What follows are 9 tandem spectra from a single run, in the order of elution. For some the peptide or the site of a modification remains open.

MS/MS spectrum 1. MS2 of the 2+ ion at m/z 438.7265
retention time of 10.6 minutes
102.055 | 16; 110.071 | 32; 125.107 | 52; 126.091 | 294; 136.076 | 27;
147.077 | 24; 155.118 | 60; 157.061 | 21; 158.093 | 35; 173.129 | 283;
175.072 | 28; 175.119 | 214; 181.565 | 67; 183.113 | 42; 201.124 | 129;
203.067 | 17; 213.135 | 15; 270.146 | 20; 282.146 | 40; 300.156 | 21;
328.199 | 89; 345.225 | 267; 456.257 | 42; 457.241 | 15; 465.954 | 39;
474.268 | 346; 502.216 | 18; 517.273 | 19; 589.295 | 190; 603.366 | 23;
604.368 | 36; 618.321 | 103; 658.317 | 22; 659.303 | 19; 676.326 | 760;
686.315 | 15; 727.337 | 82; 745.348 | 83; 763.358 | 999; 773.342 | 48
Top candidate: LSSDEK[Acetyl]R
ID confidence: confident, 99%
Competing matches: -
Theoretical neutral mass: 875.4349 Da
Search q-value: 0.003
Protein's organism: Saccharomyces cerevisiae
Precursor neutral mass: 875.438 Da
Peak identities:
102.055 | 16 "Imm-E"; 110.071 | 32 "unknown"; 125.107 | 52 "unknown"; 126.091 | 294 "Imm-K(ac)-NH3"; 136.076 | 27 "unknown";
147.077 | 24 "internal SS-CO"; 155.118 | 60 "unknown"; 157.061 | 21 "internal SS-H2O"; 158.093 | 35 "y1-NH3+"; 173.129 | 283 "a2+";
175.072 | 28 "internal SS"; 175.119 | 214 "y1+"; 181.565 | 67 "unknown"; 183.113 | 42 "b2-H2O+"; 201.124 | 129 "b2+";
203.067 | 17 "internal SD"; 213.135 | 15 "unknown"; 270.146 | 20 "b3-H2O+"; 282.146 | 40 "internal EK[Acetyl]-H2O"; 300.156 | 21 "internal EK[Acetyl]";
328.199 | 89 "y2-NH3+"; 345.225 | 267 "y2+"; 456.257 | 42 "y3-H2O+"; 457.241 | 15 "y3-NH3+"; 465.954 | 39 "unknown";
474.268 | 346 "y3+"; 502.216 | 18 "internal SDEK[Acetyl]"; 517.273 | 19 "unknown"; 589.295 | 190 "y4+"; 603.366 | 23 "unknown";
604.368 | 36 "unknown"; 618.321 | 103 "unknown"; 658.317 | 22 "y5-H2O+"; 659.303 | 19 "y5-NH3+"; 676.326 | 760 "y5+";
686.315 | 15 "unknown"; 727.337 | 82 "unknown"; 745.348 | 83 "y6-H2O+"; 763.358 | 999 "y6+"; 773.342 | 48 "unknown"

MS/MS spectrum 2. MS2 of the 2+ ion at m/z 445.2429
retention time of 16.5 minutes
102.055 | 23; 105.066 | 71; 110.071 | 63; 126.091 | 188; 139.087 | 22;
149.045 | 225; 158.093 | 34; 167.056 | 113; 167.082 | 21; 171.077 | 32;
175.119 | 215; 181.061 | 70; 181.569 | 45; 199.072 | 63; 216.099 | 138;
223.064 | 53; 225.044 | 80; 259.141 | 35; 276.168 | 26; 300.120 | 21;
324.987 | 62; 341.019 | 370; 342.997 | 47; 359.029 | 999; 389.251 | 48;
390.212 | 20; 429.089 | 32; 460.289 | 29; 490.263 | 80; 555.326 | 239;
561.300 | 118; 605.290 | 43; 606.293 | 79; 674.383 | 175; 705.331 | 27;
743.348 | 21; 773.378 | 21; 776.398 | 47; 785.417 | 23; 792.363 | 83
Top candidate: TNIEKER
ID confidence: tentative, 55%
Competing matches: anything else (tentative, 45%)
Precursor neutral mass: 888.471 Da
Peak identities:
102.055 | 23 "Imm-E"; 105.066 | 71 "unknown"; 110.071 | 63 "unknown"; 126.091 | 188 "unknown"; 139.087 | 22 "unknown";
149.045 | 225 "unknown"; 158.093 | 34 "y1-NH3+"; 167.056 | 113 "unknown"; 167.082 | 21 "unknown"; 171.077 | 32 "unknown";
175.119 | 215 "y1+"; 181.061 | 70 "unknown"; 181.569 | 45 "unknown"; 199.072 | 63 "b2-NH3+"; 216.099 | 138 "b2+";
223.064 | 53 "unknown"; 225.044 | 80 "unknown"; 259.141 | 35 "unknown"; 276.168 | 26 "unknown"; 300.120 | 21 "unknown";
324.987 | 62 "unknown"; 341.019 | 370 "unknown"; 342.997 | 47 "unknown"; 359.029 | 999 "unknown"; 389.251 | 48 "unknown";
390.212 | 20 "unknown"; 429.089 | 32 "unknown"; 460.289 | 29 "unknown"; 490.263 | 80 "unknown"; 555.326 | 239 "unknown";
561.300 | 118 "y4+"; 605.290 | 43 "unknown"; 606.293 | 79 "unknown"; 674.383 | 175 "y5+"; 705.331 | 27 "unknown";
743.348 | 21 "unknown"; 773.378 | 21 "unknown"; 776.398 | 47 "unknown"; 785.417 | 23 "unknown"; 792.363 | 83 "unknown"

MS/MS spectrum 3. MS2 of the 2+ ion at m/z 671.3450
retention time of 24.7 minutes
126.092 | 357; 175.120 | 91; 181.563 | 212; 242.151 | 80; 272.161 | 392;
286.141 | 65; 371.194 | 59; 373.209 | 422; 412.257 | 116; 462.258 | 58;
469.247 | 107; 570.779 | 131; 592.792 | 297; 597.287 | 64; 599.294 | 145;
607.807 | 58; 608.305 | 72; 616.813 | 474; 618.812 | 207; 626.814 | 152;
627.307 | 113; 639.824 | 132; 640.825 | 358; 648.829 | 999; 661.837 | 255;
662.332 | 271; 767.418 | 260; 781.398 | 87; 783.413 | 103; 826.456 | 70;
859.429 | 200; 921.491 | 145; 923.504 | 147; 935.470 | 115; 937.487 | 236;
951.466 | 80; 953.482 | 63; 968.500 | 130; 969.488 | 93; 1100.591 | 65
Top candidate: no confident match
Precursor neutral mass: 1340.675 Da

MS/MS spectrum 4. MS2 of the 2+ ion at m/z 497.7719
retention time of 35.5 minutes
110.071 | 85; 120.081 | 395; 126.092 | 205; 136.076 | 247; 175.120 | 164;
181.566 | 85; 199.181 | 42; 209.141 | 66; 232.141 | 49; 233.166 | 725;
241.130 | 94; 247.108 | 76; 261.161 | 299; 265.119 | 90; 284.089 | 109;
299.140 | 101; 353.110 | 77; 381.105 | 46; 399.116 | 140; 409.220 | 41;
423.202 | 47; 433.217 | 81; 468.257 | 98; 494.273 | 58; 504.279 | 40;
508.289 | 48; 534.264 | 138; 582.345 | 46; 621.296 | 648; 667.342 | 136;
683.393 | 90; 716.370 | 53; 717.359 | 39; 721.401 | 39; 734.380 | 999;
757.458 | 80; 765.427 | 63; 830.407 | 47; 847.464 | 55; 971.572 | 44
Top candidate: FIISTSGNR
ID confidence: confident, 98%
Competing matches: -
Theoretical neutral mass: 993.5243 Da
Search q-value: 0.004
Protein's organism: Saccharomyces cerevisiae
Precursor neutral mass: 993.529 Da
Peak identities:
110.071 | 85 "unknown"; 120.081 | 395 "Imm-F"; 126.092 | 205 "unknown"; 136.076 | 247 "unknown"; 175.120 | 164 "y1+";
181.566 | 85 "unknown"; 199.181 | 42 "unknown"; 209.141 | 66 "unknown"; 232.141 | 49 "unknown"; 233.166 | 725 "a2+";
241.130 | 94 "unknown"; 247.108 | 76 "unknown"; 261.161 | 299 "b2+"; 265.119 | 90 "unknown"; 284.089 | 109 "unknown";
299.140 | 101 "unknown"; 353.110 | 77 "unknown"; 381.105 | 46 "unknown"; 399.116 | 140 "unknown"; 409.220 | 41 "unknown";
423.202 | 47 "unknown"; 433.217 | 81 "y4+"; 468.257 | 98 "unknown"; 494.273 | 58 "unknown"; 504.279 | 40 "unknown";
508.289 | 48 "unknown"; 534.264 | 138 "y5+"; 582.345 | 46 "unknown"; 621.296 | 648 "y6+"; 667.342 | 136 "unknown";
683.393 | 90 "unknown"; 716.370 | 53 "y7-H2O+"; 717.359 | 39 "y7-NH3+"; 721.401 | 39 "unknown"; 734.380 | 999 "y7+";
757.458 | 80 "unknown"; 765.427 | 63 "unknown"; 830.407 | 47 "unknown"; 847.464 | 55 "y8+"; 971.572 | 44 "unknown"

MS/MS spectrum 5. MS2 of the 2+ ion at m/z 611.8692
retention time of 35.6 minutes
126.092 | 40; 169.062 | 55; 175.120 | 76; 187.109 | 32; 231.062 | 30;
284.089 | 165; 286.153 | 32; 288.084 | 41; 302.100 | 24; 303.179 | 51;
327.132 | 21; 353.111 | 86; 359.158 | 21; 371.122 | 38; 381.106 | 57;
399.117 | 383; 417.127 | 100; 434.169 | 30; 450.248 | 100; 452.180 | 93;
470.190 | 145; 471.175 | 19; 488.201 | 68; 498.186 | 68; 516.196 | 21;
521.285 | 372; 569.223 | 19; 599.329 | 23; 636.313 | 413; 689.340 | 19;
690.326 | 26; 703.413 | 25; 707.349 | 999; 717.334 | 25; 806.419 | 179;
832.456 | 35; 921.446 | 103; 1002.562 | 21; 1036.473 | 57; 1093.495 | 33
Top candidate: no reliable match
Precursor neutral mass: 1221.724 Da

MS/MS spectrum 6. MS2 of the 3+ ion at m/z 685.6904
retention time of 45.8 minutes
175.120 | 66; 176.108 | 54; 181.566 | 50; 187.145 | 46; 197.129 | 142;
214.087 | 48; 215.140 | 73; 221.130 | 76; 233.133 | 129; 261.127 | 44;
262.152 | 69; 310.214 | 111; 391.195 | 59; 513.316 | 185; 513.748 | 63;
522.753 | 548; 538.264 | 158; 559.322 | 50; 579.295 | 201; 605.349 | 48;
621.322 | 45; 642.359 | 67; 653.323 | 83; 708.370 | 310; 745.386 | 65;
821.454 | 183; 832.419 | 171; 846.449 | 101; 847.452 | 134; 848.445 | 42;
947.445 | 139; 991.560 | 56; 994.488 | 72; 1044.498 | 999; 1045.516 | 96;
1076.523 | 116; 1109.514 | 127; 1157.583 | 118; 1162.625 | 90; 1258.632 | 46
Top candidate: no peptide assigned
Precursor neutral mass: 2054.049 Da

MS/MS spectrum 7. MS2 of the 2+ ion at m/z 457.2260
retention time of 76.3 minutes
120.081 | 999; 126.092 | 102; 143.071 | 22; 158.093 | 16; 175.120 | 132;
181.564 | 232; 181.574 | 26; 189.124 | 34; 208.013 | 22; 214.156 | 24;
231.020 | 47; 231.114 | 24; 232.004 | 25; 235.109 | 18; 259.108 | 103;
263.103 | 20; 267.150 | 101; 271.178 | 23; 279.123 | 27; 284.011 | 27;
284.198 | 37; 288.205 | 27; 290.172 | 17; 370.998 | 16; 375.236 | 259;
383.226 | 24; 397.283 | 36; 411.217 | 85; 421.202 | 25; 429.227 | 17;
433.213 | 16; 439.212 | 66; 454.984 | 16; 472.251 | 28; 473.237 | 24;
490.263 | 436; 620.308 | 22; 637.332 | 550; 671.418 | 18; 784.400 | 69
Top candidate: [Acetyl]-SFFDSLR
ID confidence: confident, 99%
Competing matches: -
Theoretical neutral mass: 912.4341 Da
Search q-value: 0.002
Protein's organism: Saccharomyces cerevisiae
Precursor neutral mass: 912.437 Da
Peak identities:
120.081 | 999 "Imm-F"; 126.092 | 102 "unknown"; 143.071 | 22 "unknown"; 158.093 | 16 "y1-NH3+"; 175.120 | 132 "y1+";
181.564 | 232 "unknown"; 181.574 | 26 "unknown"; 189.124 | 34 "unknown"; 208.013 | 22 "unknown"; 214.156 | 24 "unknown";
231.020 | 47 "unknown"; 231.114 | 24 "unknown"; 232.004 | 25 "unknown"; 235.109 | 18 "internal FD-CO"; 259.108 | 103 "b2-H2O+";
263.103 | 20 "internal FD"; 267.150 | 101 "unknown"; 271.178 | 23 "y2-NH3+"; 279.123 | 27 "unknown"; 284.011 | 27 "unknown";
284.198 | 37 "unknown"; 288.205 | 27 "y2+"; 290.172 | 17 "unknown"; 370.998 | 16 "unknown"; 375.236 | 259 "y3+";
383.226 | 24 "unknown"; 397.283 | 36 "unknown"; 411.217 | 85 "unknown"; 421.202 | 25 "unknown"; 429.227 | 17 "unknown";
433.213 | 16 "unknown"; 439.212 | 66 "unknown"; 454.984 | 16 "unknown"; 472.251 | 28 "y4-H2O+"; 473.237 | 24 "y4-NH3+";
490.263 | 436 "y4+"; 620.308 | 22 "y5-NH3+"; 637.332 | 550 "y5+"; 671.418 | 18 "unknown"; 784.400 | 69 "y6+"

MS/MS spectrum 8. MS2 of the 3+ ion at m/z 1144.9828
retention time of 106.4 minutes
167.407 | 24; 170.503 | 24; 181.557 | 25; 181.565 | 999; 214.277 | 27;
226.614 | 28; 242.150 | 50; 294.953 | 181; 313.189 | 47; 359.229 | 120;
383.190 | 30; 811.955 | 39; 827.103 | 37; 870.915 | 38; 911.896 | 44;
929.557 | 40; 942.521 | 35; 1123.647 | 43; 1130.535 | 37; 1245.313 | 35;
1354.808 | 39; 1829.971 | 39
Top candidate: no reliable match
Precursor neutral mass: 3431.927 Da

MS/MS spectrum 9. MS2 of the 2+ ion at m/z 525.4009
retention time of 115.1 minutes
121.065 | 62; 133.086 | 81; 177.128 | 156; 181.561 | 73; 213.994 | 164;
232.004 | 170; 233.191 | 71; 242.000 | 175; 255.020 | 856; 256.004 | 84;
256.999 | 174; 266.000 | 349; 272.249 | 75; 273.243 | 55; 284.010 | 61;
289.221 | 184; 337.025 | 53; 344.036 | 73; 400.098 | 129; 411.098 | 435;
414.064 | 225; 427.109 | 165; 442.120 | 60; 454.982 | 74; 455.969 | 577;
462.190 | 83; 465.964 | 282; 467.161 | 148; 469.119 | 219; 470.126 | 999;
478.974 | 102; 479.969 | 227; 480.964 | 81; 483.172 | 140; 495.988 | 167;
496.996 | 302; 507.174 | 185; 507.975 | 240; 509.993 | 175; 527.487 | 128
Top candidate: unidentified
Precursor neutral mass: 1048.787 Da

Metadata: organism=Saccharomyces cerevisiae. Experimental condition: material: cells; medium: medium lacking leucine and uracil. The proteins underwent trypsin digestion. Spectra were acquired by HCD fragmentation; the instrument was Orbitrap Eclipse.